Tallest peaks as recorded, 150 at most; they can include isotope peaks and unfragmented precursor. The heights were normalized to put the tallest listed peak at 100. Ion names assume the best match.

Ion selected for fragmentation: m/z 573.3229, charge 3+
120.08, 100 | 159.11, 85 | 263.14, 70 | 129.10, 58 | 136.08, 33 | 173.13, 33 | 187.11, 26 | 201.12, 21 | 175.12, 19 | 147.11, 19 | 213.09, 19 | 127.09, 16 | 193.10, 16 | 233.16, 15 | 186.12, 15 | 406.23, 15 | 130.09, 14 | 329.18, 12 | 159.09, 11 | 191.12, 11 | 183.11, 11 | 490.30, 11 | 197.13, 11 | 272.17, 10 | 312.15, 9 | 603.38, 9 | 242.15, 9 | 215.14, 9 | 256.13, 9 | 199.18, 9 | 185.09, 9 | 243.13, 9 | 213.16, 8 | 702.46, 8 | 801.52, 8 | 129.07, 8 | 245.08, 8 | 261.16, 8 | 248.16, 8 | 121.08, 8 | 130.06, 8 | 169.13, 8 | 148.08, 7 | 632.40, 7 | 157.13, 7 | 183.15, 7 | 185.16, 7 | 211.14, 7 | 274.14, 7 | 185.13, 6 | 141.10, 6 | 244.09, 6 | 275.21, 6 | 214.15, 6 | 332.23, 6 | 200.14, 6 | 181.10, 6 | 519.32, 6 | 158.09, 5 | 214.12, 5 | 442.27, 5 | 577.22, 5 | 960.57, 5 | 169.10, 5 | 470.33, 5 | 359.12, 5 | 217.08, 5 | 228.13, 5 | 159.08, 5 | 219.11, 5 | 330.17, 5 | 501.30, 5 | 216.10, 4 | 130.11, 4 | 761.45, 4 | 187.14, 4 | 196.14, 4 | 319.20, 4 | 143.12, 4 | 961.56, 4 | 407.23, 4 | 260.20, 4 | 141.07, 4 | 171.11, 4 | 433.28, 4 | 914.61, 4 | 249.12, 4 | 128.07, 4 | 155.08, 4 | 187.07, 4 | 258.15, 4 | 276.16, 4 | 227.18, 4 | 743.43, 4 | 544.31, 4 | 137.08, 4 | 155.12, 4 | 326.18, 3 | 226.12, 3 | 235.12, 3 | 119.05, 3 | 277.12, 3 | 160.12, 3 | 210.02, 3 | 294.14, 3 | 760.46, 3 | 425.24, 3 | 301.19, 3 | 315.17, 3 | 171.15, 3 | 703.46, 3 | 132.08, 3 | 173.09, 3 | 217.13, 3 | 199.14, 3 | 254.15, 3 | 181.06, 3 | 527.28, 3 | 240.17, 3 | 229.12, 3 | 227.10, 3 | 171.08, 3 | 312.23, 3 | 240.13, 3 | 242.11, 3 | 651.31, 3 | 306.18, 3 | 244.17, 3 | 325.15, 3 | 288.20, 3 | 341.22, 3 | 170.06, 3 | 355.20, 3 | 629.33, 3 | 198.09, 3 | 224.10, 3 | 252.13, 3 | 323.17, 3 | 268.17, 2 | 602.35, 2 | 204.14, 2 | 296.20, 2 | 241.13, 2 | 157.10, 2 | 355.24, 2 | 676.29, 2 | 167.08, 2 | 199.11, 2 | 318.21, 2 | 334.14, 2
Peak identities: [(147.11, "y1+ +K"), (275.21, "y2+ +K"), (332.23, "y3+ +G"), (433.28, "y4+ +T"), (490.30, "y5+ +G"), (603.38, "y6+ +L"), (702.46, "y7+ +V"), (801.52, "y8+ +V"), (914.61, "y9+ +I"), (219.11, "b2+ +FA"), (334.14, "b3+ +D"), (577.22, "b5+ +EN"), (676.29, "b6+ +V"), (129.10, "y1-H2O+"), (130.09, "y1-NH3+"), (191.12, "a2+"), (120.08, "F immonium"), (121.08, "F immonium isotope"), (130.11, "y1-H2O+ isotope"), (703.46, "y7+ isotope")]
Best hit: FADENVQIVVLGTGKK
Confidence: 99%
Modifications: none
Monoisotopic mass: 1716.9410 Da
Precursor error: +3.4 ppm
Share of listed intensity explained: 24%
Bond coverage: 13 of 15
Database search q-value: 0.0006
Residues the ladder does not order: F1-A2, E4-N5
Probably mixed in: SVSLQLISATK, charge 2, m/z 573.84; its peaks: b2+ 187.11, y2+ 248.16, b3+ 274.14, y3+ 319.20, y4+ 406.23, y6+ 632.40, y7+ 760.46, y9+ 960.57

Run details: Peptides were generated by digestion with trypsin. Method used for fragmentation: HCD.